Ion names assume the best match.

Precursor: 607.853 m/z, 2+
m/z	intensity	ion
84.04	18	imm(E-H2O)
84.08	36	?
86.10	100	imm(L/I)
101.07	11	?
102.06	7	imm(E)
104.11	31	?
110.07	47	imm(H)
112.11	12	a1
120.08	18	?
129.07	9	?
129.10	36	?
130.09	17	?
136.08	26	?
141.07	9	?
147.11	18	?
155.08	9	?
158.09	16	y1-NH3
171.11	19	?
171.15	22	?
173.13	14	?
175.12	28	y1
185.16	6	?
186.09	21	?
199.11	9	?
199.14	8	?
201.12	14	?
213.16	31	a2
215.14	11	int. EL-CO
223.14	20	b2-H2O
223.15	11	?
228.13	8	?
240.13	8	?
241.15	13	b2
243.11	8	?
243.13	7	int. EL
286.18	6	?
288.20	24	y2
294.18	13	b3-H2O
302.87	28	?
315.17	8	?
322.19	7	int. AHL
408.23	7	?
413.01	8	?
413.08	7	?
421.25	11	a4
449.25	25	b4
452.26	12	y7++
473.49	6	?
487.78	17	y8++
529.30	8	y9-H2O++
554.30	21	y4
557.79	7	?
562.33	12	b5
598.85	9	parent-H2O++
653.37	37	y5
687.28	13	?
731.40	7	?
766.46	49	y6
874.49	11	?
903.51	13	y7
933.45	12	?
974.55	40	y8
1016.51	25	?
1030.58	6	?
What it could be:
#1 [+26.0157]-ITAHLVHELR (0.85)
#2 other (0.15)
Calculated monoisotopic mass: 1213.6931 Da
Share of listed intensity explained: 54%
From protein: 3-ketoacyl-CoA thiolase, mitochondrial (Acaa2, Q8BWT1)
Protein positions: 361-370
Species: Mus musculus

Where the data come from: Sampled organism(s): Mus musculus. Heart lysates in RIPA buffer immunoprecipitated with anti-DBT, anti-MCCA or IgG on protein G beads; tryptic peptides analysed label-free by nanoLC C18 on Q Exactive HF, positive ESI, data-dependent acquisition. Experimental condition: treatment: anti-MCCA antibody pull-down. Proteins were proteolysed with trypsin. MS/MS fragmentation: HCD.